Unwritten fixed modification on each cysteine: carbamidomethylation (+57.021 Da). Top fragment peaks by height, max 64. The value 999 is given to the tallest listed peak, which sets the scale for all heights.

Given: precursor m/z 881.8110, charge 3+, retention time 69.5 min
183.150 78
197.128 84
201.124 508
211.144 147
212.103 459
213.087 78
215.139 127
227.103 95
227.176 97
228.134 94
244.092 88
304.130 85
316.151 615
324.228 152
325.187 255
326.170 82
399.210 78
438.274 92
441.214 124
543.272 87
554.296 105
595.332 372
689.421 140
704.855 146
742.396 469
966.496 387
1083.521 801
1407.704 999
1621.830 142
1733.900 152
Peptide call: SLDLTGPLLLGGVPNLPEDFPVHSR
Match probability: 90%
Modifications: none | Share of listed intensity explained: 78% | Backbone bonds with an ion: 8 of 24 | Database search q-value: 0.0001 | Protein: Cadherin EGF LAG seven-pass G-type receptor 1 (Celsr1, O35161) | Location: 1606-1630 | Observed mass: 2642.411 Da
Labelled peaks:
399.210: y3
595.332: y5
742.396: y6
1083.521: y9
1407.704: y12
1733.900: y16
201.124: b2
316.151: b3
183.150: internal PL-CO
197.128: internal VP
211.144: internal PL
212.103: internal PN
215.139: internal LT
227.103: internal PE
227.176: internal LL
228.134: internal NL
324.228: internal PLL
325.187: internal PNL

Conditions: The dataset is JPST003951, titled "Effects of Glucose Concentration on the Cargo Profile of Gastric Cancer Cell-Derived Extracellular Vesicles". The sample derives from Mus musculus. Conditions of this sample: strain: GAN-KP gastric cancer cells; material: extracellular vesicles from conditioned medium. Cleavage enzyme: trypsin. Acquired on Q Exactive.